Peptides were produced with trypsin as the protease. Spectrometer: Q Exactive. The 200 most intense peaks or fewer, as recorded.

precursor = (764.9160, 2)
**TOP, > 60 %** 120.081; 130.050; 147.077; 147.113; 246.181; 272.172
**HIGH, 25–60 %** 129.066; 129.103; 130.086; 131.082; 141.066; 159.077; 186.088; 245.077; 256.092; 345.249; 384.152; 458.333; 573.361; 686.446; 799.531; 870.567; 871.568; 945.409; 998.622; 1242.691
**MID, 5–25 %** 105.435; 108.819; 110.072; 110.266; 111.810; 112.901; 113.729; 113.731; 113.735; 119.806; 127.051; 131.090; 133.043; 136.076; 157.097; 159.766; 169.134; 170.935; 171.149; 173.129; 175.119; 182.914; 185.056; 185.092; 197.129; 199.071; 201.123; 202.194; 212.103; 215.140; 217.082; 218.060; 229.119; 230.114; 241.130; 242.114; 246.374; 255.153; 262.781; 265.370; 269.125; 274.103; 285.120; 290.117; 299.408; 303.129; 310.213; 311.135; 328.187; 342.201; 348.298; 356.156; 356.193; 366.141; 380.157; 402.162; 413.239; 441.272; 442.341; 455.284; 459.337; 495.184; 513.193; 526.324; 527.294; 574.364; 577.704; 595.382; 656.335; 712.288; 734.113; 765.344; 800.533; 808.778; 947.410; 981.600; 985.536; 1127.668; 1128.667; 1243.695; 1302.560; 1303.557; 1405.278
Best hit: GAGTDEQALIDIVVK
Probability correct: 99%
Alternative assignments: nothing close
Calculated mass: 1527.8144 Da
Mass error: +2.0 ppm
Share of listed intensity explained: 47%
Measured neutral mass: 1527.817 Da
Annotated peaks:
b2: 129.07
y1-18: 129.10
y1-17: 130.09
y1-17 M+1: 131.09
y1: 147.11
b3: 186.09
AGT-18 internal: 212.10
AGT internal: 230.11
y2: 246.18
GTD-18 internal: 256.09
b4-18: 269.13
GTD internal: 274.10
DIV internal: 328.19
LID internal: 342.20
y3: 345.25
b5-18: 384.15
b5: 402.16
ALID internal: 413.24
IDIV internal: 441.27
LIDI internal: 455.28
y4: 458.33
y4 M+1: 459.34
b6-18: 513.19
y5: 573.36
y5 M+1: 574.36
y6: 686.45
b8-18: 712.29
y7: 799.53
y7 M+1: 800.53
y8: 870.57
y8 M+1: 871.57
y9-17: 981.60
y9: 998.62
y10: 1127.67
y10 M+1: 1128.67
y11: 1242.69
y11 M+1: 1243.70